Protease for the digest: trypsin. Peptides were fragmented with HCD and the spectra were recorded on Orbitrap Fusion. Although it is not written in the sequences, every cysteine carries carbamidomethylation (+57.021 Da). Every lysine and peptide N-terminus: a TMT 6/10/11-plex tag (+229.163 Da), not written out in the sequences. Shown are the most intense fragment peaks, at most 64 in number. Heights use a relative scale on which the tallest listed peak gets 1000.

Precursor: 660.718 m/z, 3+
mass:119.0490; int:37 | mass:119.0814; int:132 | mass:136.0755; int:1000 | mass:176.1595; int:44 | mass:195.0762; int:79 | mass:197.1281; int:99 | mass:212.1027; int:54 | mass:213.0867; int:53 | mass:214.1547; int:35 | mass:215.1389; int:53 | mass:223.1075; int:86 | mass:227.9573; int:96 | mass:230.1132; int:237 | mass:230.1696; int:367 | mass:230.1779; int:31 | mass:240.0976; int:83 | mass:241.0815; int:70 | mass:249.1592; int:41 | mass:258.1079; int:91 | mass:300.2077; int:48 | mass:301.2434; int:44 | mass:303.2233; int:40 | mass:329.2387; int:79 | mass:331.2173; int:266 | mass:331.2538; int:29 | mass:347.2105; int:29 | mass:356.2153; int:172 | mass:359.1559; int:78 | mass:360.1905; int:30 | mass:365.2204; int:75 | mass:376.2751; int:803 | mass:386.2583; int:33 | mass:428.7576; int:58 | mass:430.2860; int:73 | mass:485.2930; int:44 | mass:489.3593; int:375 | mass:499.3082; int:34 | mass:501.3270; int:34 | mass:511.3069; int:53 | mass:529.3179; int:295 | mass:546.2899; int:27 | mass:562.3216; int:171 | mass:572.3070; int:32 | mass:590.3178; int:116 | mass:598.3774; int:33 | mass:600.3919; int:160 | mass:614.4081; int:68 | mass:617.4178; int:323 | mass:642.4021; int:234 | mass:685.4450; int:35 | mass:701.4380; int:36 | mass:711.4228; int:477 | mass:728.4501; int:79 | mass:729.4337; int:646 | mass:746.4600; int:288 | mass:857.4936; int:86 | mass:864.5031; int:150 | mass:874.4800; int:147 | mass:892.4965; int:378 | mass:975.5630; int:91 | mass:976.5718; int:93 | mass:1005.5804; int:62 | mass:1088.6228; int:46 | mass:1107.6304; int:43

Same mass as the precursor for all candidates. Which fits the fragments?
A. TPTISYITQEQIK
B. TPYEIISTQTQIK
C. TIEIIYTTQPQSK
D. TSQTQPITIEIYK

It's A: TPTISYITQEQIK. b and y ions with a match: 11 for A, 4 for B, 2 for C and 2 for D.

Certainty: very high
Assigned peaks: Y immonium (136.0755); int TI-H2O (197.1281); int TQ-H2O (212.1027); int TI (215.1389); int TQ (230.1132); intact tag (230.1696); int QE-H2O (240.0976); int QE (258.1079); a1 (303.2233); b1 (331.2173); int TQE (359.1559); y4-NH3++ (365.2204); y1 (376.2751); y5-H2O++ (428.7576); y2 (489.3593); a3 (501.3270); b3-H2O (511.3069); b3 (529.3179); y3-NH3 (600.3919); a4 (614.4081); y3 (617.4178); b4 (642.4021); a5 (701.4380); b5-H2O (711.4228); y4-H2O (728.4501); b5 (729.4337); y4 (746.4600); y5-NH3 (857.4936); a6 (864.5031); b6-H2O (874.4800); b6 (892.4965); y6 (975.5630); y6 M+1 (976.5718); b7 (1005.5804); b8-H2O (1088.6228)